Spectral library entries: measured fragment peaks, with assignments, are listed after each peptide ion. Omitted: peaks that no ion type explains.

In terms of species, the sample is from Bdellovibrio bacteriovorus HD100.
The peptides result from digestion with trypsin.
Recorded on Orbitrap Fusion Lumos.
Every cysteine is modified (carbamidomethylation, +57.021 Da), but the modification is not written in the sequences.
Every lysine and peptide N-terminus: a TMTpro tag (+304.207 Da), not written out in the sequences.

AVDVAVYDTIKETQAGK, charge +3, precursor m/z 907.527
305.214 248 intact tag
348.259 138 a1
376.251 523 b1
451.319 646 y1
475.319 489 b2
508.341 560 y2
579.378 526 y3
590.348 999 b3
685.419 180 y7 2+
689.414 679 b4
707.434 192 y4
760.447 682 b5
792.487 631 y9 2+
808.480 396 y5
859.520 595 b6
892.528 300 b11 2+
901.525 211 precursor-H2O 3+
901.854 492 precursor-NH3 3+
931.530 248 y11 2+
937.525 525 y6
981.057 206 y12 2+
1007.571 301 b13 2+
1016.577 192 y13 2+
1062.600 165 b14-H2O 2+
1066.117 332 y14 2+
1123.635 209 y15 2+
1137.611 507 b8
1369.829 295 y7
1862.056 183 y11
Chance of being right: 99%

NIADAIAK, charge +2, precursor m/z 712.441
300.154 26 internal-IAD
305.214 223 intact tag
371.191 24 internal-IADA
391.262 72 a1
419.257 737 b1
451.319 585 y1
504.347 253 a2
522.356 785 y2
532.341 443 b2
575.385 32 a3
603.377 333 b3
635.442 325 y3
703.433 85 precursor-H2O 2+
703.930 158 precursor-NH3 2+
706.477 595 y4
718.405 999 b4
789.442 872 b5
821.504 258 y5
874.527 113 y6-H2O
892.539 321 y6
902.526 687 b6
973.562 429 b7
1005.628 201 y7
Chance of being right: 99%

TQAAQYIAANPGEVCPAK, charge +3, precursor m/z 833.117
136.076 199 Y immonium
200.103 50 internal-QA
212.103 23 internal-NP
249.159 24 internal-YI-CO
277.153 33 internal-YI
284.123 274 internal-PGE
286.140 23 internal-GEV
305.215 51 intact tag
310.207 87 y3 2+
383.191 134 internal-PGEV
390.223 124 y4 2+
398.166 29 internal-NPGE
406.261 46 b1
451.319 281 y1
522.357 120 y2
534.321 93 b2
543.221 87 internal-PGEVC
572.310 49 y8-H2O 2+
581.315 159 y8 2+
605.357 245 b3
619.409 999 y3
676.394 300 b4
762.414 45 y4-NH3
776.456 33 a5
779.440 506 y4
804.453 708 b5
827.439 29 precursor-NH3 3+
878.508 169 y5
939.522 59 a6
967.515 487 b6
989.541 21 y6-H2O
1007.550 59 y6
1052.603 34 a7
1063.575 20 b7-NH3
1064.571 54 y7
1080.601 245 b7
1143.622 19 y8-H2O
1151.637 190 b8
1161.623 297 y8
1222.672 155 b9
1275.666 27 y9
1308.719 20 a10
1336.716 166 b10
Chance of being right: 99%